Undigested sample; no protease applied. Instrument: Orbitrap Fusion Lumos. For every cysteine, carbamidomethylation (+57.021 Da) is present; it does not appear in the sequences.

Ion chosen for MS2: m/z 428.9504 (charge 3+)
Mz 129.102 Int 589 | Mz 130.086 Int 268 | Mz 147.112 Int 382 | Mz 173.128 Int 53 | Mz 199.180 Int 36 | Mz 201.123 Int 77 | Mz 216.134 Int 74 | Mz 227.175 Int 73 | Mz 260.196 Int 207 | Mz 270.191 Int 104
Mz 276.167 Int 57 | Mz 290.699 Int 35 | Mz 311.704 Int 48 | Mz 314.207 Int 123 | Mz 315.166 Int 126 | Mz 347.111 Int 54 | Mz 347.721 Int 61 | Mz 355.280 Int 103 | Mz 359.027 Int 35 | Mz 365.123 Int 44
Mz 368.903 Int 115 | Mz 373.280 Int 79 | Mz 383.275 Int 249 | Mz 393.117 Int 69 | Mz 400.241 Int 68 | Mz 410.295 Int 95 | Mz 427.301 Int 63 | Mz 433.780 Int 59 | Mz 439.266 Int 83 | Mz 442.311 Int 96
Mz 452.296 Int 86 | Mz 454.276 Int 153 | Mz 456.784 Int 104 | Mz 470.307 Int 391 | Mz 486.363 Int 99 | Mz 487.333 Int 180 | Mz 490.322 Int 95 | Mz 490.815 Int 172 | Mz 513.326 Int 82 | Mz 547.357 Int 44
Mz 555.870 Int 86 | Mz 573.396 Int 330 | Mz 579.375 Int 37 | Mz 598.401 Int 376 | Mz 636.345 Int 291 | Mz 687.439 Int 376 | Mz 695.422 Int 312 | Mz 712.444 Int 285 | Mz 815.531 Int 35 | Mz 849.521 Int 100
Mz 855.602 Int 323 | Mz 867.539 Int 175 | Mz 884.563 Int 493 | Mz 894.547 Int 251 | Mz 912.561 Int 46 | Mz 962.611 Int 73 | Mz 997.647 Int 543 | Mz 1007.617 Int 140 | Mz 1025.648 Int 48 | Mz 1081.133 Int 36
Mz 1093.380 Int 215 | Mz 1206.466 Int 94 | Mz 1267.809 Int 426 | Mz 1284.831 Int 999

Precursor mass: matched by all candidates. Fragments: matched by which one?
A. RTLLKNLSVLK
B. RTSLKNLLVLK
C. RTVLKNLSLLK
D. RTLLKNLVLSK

Answer: C
The counts of b and y ions that match are 4 for A, 4 for B, 13 for C and 1 for D.

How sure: 98%
Annotated peaks: 1284.831 -> precursor, 129.102 -> y1-H2O, 997.647 -> a9, 884.563 -> a8, 470.307 -> b4, 147.112 -> y1, 598.401 -> b5, 687.439 -> y6, 573.396 -> y5, 695.422 -> b6-NH3, 712.444 -> b6, 130.086 -> y1-NH3, 894.547 -> b8-H2O, 260.196 -> y2, 315.166 -> int(NLS), 314.207 -> int(TVL), 456.784 -> b8++, 442.311 -> a4, 452.296 -> b4-H2O, 555.870 -> y10-H2O++, 513.326 -> b9++, 373.280 -> y3, 347.721 -> b6-H2O++, 1025.648 -> b9, 912.561 -> b8, 815.531 -> y7, 290.699 -> b5-H2O++